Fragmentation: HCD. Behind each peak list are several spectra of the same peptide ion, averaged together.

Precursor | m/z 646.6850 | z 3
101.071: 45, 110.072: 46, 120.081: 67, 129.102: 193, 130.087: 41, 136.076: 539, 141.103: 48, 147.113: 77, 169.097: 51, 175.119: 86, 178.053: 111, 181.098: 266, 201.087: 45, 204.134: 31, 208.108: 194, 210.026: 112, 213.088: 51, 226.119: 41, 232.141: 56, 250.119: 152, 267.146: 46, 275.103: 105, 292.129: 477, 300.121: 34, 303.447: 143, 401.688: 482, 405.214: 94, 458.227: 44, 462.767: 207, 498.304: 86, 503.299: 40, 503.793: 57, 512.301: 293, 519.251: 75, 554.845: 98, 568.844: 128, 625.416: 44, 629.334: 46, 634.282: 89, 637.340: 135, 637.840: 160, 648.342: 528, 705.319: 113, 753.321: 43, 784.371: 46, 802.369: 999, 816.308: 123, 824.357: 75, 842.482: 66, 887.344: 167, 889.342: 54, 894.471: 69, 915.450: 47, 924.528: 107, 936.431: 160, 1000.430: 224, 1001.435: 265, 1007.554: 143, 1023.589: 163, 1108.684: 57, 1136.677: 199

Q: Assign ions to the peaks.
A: 802.369 y8 | 401.688 y8^2 | 512.301 b9^2 | 462.767 b8^2 | 1136.677 b10 | 1023.589 b9 | 568.844 b10^2 | 705.319 y7 | 924.528 b8 | 634.282 y6 | 175.119 y1 | 519.251 y5 | 503.793 b9-17^2 | 1108.684 a10 | 232.141 y2 | 915.450 y9 | 101.071 imm. Q | 625.416 b5 | 458.227 y9^2 | 503.299 b9-18^2 | 300.121 int. SPD

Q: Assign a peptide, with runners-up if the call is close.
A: KRIVQSPDVIPADSEAGR
Assignment confidence: firm, 99%

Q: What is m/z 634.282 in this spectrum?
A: What appears at m/z 634.282 is y6, namely the last 6 residues (DSEAGR), charge 1+.

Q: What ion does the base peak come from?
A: m/z 802.369 = y8; the last 8 residues (PADSEAGR), charge 1+.

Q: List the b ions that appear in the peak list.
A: b5, b8, b9 and b10.